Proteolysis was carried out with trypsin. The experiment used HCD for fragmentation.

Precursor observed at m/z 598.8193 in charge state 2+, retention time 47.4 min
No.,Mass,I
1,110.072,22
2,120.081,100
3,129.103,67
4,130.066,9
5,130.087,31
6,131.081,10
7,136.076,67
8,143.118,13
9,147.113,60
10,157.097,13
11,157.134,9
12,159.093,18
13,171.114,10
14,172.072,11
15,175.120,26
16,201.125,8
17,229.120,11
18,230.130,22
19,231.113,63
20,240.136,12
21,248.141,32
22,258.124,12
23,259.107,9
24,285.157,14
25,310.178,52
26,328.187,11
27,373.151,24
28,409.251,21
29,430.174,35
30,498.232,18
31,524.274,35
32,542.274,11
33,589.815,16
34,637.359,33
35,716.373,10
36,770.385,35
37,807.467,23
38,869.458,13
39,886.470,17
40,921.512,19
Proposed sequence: unknown
Observed mass: 1195.624 Da